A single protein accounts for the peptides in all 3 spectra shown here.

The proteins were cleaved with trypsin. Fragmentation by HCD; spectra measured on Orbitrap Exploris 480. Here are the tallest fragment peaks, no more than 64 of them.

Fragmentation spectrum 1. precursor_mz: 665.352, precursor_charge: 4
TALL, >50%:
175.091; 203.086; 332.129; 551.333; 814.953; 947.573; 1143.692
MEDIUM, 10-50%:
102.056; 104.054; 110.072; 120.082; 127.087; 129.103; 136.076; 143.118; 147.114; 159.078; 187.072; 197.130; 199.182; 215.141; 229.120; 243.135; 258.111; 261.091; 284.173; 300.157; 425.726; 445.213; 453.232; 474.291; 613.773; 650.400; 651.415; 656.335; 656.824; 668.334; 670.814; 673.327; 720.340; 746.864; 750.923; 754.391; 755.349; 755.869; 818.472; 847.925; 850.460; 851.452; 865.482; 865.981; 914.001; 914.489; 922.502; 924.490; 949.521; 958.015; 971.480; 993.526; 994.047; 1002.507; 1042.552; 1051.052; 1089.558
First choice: AMELLDAANTGAYGHPVPTVVPLGHK
Assignment confidence: 0.99
Peak identities: 551.333 y5 | 175.091 a2 | 203.086 b2 | 947.573 y9 | 814.953 y16^2 | 1143.692 y11 | 332.129 b3 | 129.103 y1-H2O | 922.502 y18^2 | 865.981 y17^2 isotope | 445.213 b4 | 187.072 DA internal | 1051.052 y21^2 | 215.141 EL-CO internal | 958.015 y19^2 | 865.482 y17^2 | 110.072 Imm-H | 474.291 y9^2 | 147.114 y1 | 243.135 EL internal | 993.526 y20^2 | 750.923 y14^2 | 229.120 LD internal | 300.157 LDA internal | 258.111 DAA internal | 102.056 Imm-E | 159.078 TG internal | 261.091 ME internal | 104.054 Imm-M | 136.076 Imm-Y | 197.130 PV internal | 673.327 b6 | 650.400 y6 | 284.173 y2

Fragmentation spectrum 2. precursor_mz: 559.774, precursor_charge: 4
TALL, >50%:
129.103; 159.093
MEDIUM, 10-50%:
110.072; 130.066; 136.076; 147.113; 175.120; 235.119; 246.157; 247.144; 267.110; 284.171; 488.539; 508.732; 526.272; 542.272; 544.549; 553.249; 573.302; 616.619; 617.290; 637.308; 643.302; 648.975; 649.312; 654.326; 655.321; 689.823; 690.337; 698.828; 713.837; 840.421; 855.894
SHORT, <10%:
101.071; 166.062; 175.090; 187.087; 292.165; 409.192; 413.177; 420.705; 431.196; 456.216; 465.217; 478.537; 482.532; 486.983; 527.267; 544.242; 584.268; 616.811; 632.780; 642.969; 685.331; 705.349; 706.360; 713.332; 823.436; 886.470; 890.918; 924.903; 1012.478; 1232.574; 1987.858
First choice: KYPHFHGHYGTAWQNQHK
Assignment confidence: 0.99
Peak identities: 129.103 y1-H2O | 159.093 Imm-W | 649.312 y16^3 isotope | 648.975 y16^3 | 637.308 y5-NH3 | 654.326 y5 | 136.076 Imm-Y | 526.272 b4 | 110.072 Imm-H | 235.119 PH internal | 840.421 y6 | 698.828 b12^2 | 689.823 b12-H2O^2 | 855.894 b14^2 | 616.619 y15^3 | 147.113 y1 | 284.171 y2 | 713.837 y12^2 | 685.331 y11^2 | 420.705 y6^2 | 101.071 Imm-Q | 292.165 b2 | 1012.478 y8 | 584.268 b9^2 | 486.983 y16^4 | 1232.574 y10

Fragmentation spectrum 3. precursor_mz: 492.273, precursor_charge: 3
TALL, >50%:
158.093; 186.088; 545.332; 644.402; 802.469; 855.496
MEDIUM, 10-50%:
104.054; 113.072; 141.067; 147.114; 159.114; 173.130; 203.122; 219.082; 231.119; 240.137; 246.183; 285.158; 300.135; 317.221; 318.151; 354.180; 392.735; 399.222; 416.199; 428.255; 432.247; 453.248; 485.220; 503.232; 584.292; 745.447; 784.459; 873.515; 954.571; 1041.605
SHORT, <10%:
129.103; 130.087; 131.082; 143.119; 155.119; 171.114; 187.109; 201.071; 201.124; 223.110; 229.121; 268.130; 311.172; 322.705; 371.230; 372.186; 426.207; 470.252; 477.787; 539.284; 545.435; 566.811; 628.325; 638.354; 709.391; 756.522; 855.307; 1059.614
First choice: NAVMSVAGTVIDAVK
Assignment confidence: 0.99
Peak identities: 545.332 y5 | 855.496 y9-H2O | 802.469 y8 | 158.093 a2 | 186.088 b2 | 644.402 y6 | 285.158 b3 | 432.247 y4 | 784.459 y8-H2O | 873.515 y9 | 147.114 y1 | 745.447 y7 | 1041.605 y11-H2O | 485.220 b5-H2O | 317.221 y3 | 203.122 VM-CO internal | 428.255 y9-H2O^2 | 503.232 b5 | 159.114 y3^2 | 104.054 Imm-M | 584.292 b6-H2O | 219.082 MS internal | 392.735 y8-H2O^2 | 173.130 TV-CO internal | 318.151 VMS internal | 231.119 VM internal | 416.199 b4 | 246.183 y2 | 954.571 y10-H2O | 477.787 y10-H2O^2 | 187.109 SV internal | 1059.614 y11 | 201.071 MS-H2O internal | 129.103 y1-H2O | 171.114 AV internal | 143.119 AV-CO internal | 371.230 GTVI internal | 229.121 ID internal | 268.130 b3-NH3 | 322.705 y6^2 | 130.087 y1-NH3 | 201.124 TV internal

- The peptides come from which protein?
  Hydroxylamine reductase (hcp, A0A4P6I3Q1, Solidesulfovibrio carbinolicus).

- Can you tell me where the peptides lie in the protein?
  AMELLDAANTGAYGHPVPTVVPLGHK (204-229), KYPHFHGHYGTAWQNQHK (275-292), NAVMSVAGTVIDAVK (367-381).

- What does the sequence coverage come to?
  Together they cover 59 out of 538 residues (11%).